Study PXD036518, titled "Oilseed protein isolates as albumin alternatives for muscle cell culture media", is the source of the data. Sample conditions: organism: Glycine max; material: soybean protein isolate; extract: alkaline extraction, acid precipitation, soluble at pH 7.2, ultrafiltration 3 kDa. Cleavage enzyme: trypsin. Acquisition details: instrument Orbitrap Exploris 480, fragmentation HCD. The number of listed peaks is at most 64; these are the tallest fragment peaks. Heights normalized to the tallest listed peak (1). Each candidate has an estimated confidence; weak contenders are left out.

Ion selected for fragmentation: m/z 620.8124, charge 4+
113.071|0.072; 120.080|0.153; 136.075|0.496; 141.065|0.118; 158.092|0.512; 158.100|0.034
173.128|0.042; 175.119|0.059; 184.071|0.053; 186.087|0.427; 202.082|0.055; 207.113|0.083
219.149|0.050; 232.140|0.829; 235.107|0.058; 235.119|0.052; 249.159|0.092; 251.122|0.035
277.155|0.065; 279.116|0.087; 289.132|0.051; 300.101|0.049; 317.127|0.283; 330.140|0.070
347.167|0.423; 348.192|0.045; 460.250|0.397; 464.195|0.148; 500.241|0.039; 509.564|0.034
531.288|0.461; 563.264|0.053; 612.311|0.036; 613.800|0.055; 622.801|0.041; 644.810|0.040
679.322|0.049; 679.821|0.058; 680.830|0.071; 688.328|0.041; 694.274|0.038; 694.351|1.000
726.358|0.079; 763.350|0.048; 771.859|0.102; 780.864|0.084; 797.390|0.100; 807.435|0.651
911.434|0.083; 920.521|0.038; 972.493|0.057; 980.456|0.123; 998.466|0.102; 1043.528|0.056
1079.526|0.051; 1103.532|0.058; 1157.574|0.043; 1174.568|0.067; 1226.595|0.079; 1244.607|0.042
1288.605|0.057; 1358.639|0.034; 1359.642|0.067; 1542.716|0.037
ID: NAMFVPHYTLNANSIIYALN(+0.98)GR - 99%
Modified residues: deamidation on N20
Molecular formula: C112H170N30O32S
Calculated monoisotopic mass: 2479.2318 Da
Precursor error: -4.6 ppm
Bond coverage: 15 of 21
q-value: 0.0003
Protein: Glycinin G2 (GY2, P04405)
Organism: Glycine max
Stretches of unproven order: N1-A2, P6-L10, N13-S14
Peak assignments:
y6: 694.351
y2: 232.140
y7: 807.435
a2: 158.092
Y immonium: 136.075
y5: 531.288
b2: 186.087
y3: 347.167
y4: 460.250
b3: 317.127
F immonium: 120.080
b4: 464.195
b14-H2O++: 771.859
int. IY-CO: 249.159
int. MF: 279.116
b14++: 780.864
int. YA-CO: 207.113
int. PHYTLN: 726.358
y3-NH3: 330.140
b10: 1174.568
b12: 1359.642
int. IY: 277.155
y1: 175.119
int. YA: 235.107
b11: 1288.605
int. NS: 202.082
b5: 563.264
int. NS-H2O: 184.071
int. PH: 235.119
a3: 289.132
b3-NH3: 300.101
int. IYA: 348.192
b11++: 644.810
y8: 920.521
b14-H2O: 1542.716
int. PHYTL: 612.311
int. MF-CO: 251.122